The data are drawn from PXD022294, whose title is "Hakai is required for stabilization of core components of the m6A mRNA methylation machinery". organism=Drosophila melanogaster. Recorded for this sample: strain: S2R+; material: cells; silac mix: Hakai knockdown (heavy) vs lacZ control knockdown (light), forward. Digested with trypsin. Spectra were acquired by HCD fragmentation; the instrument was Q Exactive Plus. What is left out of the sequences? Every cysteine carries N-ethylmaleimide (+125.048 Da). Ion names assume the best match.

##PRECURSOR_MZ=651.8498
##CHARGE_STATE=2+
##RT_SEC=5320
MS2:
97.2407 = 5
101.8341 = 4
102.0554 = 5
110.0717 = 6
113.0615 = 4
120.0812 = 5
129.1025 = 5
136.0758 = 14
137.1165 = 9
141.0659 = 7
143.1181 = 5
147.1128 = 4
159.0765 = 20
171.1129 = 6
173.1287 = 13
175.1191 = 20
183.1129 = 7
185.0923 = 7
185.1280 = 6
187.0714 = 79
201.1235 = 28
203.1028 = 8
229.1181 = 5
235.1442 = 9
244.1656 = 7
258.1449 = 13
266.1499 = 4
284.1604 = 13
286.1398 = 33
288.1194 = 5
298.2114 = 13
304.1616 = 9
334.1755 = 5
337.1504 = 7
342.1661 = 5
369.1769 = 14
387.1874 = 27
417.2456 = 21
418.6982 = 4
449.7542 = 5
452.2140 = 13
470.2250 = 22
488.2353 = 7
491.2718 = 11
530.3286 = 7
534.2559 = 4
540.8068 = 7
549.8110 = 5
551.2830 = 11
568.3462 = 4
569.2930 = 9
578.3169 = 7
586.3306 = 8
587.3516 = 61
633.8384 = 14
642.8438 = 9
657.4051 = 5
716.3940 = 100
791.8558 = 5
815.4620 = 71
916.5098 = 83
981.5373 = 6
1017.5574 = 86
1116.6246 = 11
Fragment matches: y1 175.1191, y2 304.1616, y3 417.2456, y4 530.3286, y5 587.3516, y6 716.3940, y7 815.4620, y8 916.5098, y9 1017.5574, y10 1116.6246, b2 187.0714, b3 286.1398, b4 387.1874, b5 488.2353, y8-H2O^2 449.7542, y10-H2O^2 549.8110, b4-H2O 369.1769, b5-H2O 470.2250, b6-H2O 569.2930, a2 159.0765, a3 258.1449, p-H2O^2 642.8438, int(GI-CO) 143.1181, int(GI) 171.1129, int(VT-CO) 173.1287, int(VT-H2O) 183.1129, int(TT-H2O) 185.0923, int(VT) 201.1235, int(TT) 203.1028, int(EV) 229.1181, imm E 102.0554
Candidates:
#1 GEVTTVEGIIER (confidence 99%)
Modified residues: none
Monoisotopic mass: 1301.6827 Da
Matched intensity: 77%
Bonds covered: 10 of 11
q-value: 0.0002
From protein: Zinc finger protein ZPR1 (Zpr1, Q9W379)
Neutral mass: 1301.685 Da
Residues whose order the peaks leave open: G1-E2